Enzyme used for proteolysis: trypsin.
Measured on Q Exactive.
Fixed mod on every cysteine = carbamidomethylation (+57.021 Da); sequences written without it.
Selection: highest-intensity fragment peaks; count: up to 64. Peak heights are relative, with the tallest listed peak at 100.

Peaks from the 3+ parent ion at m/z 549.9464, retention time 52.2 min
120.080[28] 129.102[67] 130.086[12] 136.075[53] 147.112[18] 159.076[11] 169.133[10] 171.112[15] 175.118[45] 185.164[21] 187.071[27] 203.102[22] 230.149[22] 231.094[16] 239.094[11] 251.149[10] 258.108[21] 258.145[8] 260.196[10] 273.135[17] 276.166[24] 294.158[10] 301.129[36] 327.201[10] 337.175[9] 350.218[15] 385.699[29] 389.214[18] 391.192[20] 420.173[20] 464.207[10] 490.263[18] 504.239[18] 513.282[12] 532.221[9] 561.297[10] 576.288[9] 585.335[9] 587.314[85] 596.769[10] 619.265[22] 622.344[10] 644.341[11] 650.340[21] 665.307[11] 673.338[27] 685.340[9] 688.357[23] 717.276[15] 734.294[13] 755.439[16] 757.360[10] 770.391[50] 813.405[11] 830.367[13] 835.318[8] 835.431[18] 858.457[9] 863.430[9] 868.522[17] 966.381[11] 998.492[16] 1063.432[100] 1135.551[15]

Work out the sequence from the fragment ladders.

Precursor m/z = 549.9464, charge = 3+, neutral mass = 1646.817 Da.

Here is the y series, read from the C-terminus and starting from water plus a proton (19.018):
y1 175.118: +156.100 = R
y3 391.192: +216.074 = a gap that could be D + T, or E + S
y4 490.263: +99.071 = V
y5 587.314: +97.051 = P
y6 688.357: +101.043 = T
y7 835.431: +147.074 = F
y8 998.492: +163.061 = Y
y9 1135.551: +137.059 = H
Going from the last y ion to the whole peptide (MH+): 512.27 = a gap that this step does not resolve

From the N-terminus, the b series, with one proton (1.007) as its origin:
b? 350.218: +349.211 = a gap that this step does not resolve
b? 513.282: +163.064 = Y
b? 650.340: +137.058 = H
b? 813.405: +163.065 = Y

Sequence with mass gaps: {349.211}YHYFTPV{216.074}R.

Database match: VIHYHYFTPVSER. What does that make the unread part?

- VIH: calculated 349.211, observed 349.211
- SE: calculated 216.075, observed 216.074
The peptide's calculated mass is 1646.821 Da.

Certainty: near certain, 99%
Identified fragments: 120.080 is Imm-F; 136.075 is Imm-Y; 175.118 is y1; 185.164 is a2; 294.158 is y5^2; 350.218 is b3; 391.192 is y3; 490.263 is y4; 513.282 is b4; 587.314 is y5; 622.344 is a5; 650.340 is b5; 688.357 is y6; 813.405 is b6; 835.431 is y7; 998.492 is y8; 1135.551 is y9